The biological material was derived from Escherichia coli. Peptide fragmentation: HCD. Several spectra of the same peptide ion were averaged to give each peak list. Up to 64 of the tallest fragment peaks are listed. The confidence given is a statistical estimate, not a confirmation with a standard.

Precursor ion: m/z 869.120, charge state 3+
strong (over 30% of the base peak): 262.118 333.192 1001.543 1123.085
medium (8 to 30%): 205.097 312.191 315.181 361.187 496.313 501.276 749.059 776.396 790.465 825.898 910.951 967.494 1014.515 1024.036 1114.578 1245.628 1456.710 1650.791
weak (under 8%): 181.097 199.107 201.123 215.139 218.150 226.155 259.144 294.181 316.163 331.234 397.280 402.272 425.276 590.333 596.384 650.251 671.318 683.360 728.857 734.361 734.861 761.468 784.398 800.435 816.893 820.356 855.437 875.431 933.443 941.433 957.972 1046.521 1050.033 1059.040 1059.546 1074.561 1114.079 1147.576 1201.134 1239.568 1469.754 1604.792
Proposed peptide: GFGVPTLIAVH[Carbamidomethyl]PENDPKGEGMAIAK
Confidence: secure, 99%
Share of listed intensity explained: 78% | Backbone bonds with an ion: 16 of 24 | Source protein: Ketol-acid reductoisomerase (NADP(+)) (ilvC, P05793) | Residues: 168-192 | Taxon: Escherichia coli
Fragment matches:
internal-PT-H2O: 181.10
internal-PT: 199.11
y2-NH3: 201.12
b2: 205.10
internal-TL: 215.14
y2: 218.15
internal-PK: 226.16
b3: 262.12
internal-PTL-H2O: 294.18
internal-PTL: 312.19
internal-MAI: 316.16
y3: 331.23
a4: 333.19
b4: 361.19
internal-LIAV: 397.28
y4: 402.27
internal-PTLI: 425.28
internal-PTLIA: 496.31
y10++: 501.28
y6: 590.33
y14++: 728.86
y8: 776.40
y15-H2O++: 816.89
y15++: 825.90
y16++: 875.43
y17++: 910.95
y18++: 967.49
y10: 1001.54
y19++: 1024.04
y20++: 1074.56
y21-H2O++: 1114.08
y21-NH3++: 1114.58
y21++: 1123.09
y23++: 1201.13
y14: 1456.71
b15: 1604.79
y15: 1650.79